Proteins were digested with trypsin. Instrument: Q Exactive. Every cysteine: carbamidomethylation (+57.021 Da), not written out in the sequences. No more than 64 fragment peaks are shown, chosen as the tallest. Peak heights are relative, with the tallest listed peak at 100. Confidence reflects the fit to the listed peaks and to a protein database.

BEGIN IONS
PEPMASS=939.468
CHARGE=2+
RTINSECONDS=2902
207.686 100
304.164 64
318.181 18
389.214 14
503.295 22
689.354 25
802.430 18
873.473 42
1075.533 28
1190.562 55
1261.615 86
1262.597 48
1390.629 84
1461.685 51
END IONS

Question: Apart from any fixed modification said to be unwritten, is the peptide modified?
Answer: No, nothing to report.

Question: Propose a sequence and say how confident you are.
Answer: VGFLAEADSDALADTVQR (firm, 99%)

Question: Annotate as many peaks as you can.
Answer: 304.16 = b3; 318.18 = int. GFL; 389.21 = int. GFLA; 503.30 = y4; 689.35 = y6; 802.43 = y7; 873.47 = y8; 1075.53 = y10; 1190.56 = y11; 1261.62 = y12; 1390.63 = y13; 1461.69 = y14

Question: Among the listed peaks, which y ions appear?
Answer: y4, y6, y7, y8, y10, y11, y12, y13 and y14.